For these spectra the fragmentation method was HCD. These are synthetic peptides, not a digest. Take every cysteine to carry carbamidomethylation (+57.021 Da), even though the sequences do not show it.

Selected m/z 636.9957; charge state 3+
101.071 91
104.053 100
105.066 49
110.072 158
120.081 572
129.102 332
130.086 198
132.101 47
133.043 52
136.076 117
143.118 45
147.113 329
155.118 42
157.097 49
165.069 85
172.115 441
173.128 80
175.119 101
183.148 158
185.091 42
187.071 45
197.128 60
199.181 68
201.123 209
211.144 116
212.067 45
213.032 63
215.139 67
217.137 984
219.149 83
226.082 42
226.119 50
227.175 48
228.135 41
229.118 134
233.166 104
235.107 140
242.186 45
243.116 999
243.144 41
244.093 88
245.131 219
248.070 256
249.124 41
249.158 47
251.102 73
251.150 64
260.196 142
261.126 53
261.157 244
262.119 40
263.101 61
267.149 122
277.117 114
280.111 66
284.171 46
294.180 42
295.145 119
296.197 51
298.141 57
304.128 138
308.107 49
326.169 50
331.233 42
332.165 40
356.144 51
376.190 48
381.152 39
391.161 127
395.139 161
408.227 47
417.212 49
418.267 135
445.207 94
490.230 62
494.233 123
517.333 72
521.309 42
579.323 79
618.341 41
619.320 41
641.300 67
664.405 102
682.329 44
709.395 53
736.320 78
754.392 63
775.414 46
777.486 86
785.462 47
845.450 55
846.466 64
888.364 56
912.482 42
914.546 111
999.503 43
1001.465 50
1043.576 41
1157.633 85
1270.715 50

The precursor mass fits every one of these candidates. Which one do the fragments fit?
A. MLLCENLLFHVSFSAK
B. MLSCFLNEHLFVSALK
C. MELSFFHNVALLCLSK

Option: B; peptide: MLSCFLNEHLFVSALK.

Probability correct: 0.99
Labelled peaks: M immonium = 104.053; H immonium = 110.072; F immonium = 120.081; y_1-H2O = 129.102; y_1-NH3 = 130.086; C(cam) immonium = 133.043; y_1 = 147.113; y_4-NH3(2+) = 201.123; a_2 = 217.137; y_2-H2O = 242.186; b_2 = 245.131; y_2 = 260.196; y_3 = 331.233; b_3 = 332.165; int NEH = 381.152; int SCF = 395.139; y_4 = 418.267; int LNEH = 494.233; y_5 = 517.333; y_10(2+) = 579.323; y_6 = 664.405; y_12(2+) = 709.395; y_7 = 777.486; y_8 = 914.546; y_9 = 1043.576; y_10 = 1157.633; y_11 = 1270.715